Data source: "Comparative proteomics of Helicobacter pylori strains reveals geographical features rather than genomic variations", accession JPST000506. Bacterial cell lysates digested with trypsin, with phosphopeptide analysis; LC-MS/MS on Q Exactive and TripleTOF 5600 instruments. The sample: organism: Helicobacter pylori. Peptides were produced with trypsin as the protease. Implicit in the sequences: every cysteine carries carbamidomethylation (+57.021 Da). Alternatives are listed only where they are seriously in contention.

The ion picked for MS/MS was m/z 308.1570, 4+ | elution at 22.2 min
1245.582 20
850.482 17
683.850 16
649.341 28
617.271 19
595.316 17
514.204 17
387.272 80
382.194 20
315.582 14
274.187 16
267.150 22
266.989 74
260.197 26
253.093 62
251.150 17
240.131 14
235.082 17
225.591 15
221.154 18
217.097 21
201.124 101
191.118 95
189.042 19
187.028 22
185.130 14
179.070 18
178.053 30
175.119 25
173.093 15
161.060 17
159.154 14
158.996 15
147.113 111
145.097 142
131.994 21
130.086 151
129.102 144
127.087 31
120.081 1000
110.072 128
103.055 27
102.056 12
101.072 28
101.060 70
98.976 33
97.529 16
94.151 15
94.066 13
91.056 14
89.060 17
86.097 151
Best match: TAFFNHDHLK
Match confidence: secure
Other contenders: none
Chemical formula: C57H80N16O15 | Theoretical neutral mass: 1228.5989 Da | Explained intensity: 66% | Backbone bonds with an ion: 5 of 9 | Residues whose order the peaks leave open: T1-A2, H6-H8
Ion assignments: 86.097: imm L/I, 110.072: imm H, 120.081: imm F, 129.102: y1-H2O, 130.086: y1-NH3, 145.097: a2, 147.113: y1, 173.093: b2, 251.150: HL internal, 253.093: HD internal, 260.197: y2, 382.194: y6²⁺, 514.204: FNHD internal, 649.341: y5